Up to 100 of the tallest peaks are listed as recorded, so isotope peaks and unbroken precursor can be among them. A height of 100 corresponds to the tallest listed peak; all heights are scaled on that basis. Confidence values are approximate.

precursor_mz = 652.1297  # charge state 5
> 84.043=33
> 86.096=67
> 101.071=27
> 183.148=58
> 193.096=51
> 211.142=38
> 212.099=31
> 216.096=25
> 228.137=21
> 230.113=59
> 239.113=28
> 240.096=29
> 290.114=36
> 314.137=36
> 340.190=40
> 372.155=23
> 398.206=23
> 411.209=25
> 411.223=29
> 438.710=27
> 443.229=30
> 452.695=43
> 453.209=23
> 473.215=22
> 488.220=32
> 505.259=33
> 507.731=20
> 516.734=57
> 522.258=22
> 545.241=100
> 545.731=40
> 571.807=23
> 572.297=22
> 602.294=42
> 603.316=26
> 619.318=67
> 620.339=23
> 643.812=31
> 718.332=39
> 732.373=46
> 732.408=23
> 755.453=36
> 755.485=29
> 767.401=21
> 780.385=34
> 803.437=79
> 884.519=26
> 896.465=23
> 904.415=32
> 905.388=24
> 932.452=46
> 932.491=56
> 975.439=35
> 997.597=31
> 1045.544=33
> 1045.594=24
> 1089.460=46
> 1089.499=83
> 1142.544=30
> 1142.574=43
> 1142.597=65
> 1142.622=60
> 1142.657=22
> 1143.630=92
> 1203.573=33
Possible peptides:
#1 HTHVQDGEAGGITQQIGATNVPLEAINEQTK: 90%
Modifications: none; Monoisotopic mass: 3255.6120 Da; Intensity explained: 36%; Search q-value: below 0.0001; Organism: Homo sapiens; Measured neutral mass: 3255.612 Da; Residues the ladder does not order: H1-T2, H3-D6, G7-E8, I12-V21, A25-N27, E28-K31
Fragment ions:
  84.043 E-H2O immonium
  86.096 L/I immonium
  101.071 Q immonium
  230.113 internal GAT
  239.113 b_2
  411.223 internal PLEA
  452.695 b_8²⁺
  488.220 b_9²⁺
  505.259 y_4
  507.731 b_10-H2O²⁺
  516.734 b_10²⁺
  545.241 b_11²⁺
  571.807 y_10²⁺
  718.332 b_6
  803.437 y_7
  932.452 y_8
  975.439 b_9
  1045.544 y_9
  1089.460 b_11
  1142.597 y_10

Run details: Sample: Homo sapiens. Shotgun proteome profiling of a human induced pluripotent stem cell line using a long monolithic silica C18 column without prefractionation. Replicate injections were measured to build a protein database; no experimental comparison is designed. Recorded for this sample: material: induced pluripotent stem cells; strain: 32R1-P32. The peptides result from digestion with trypsin. Instrument used: TripleTOF 5600.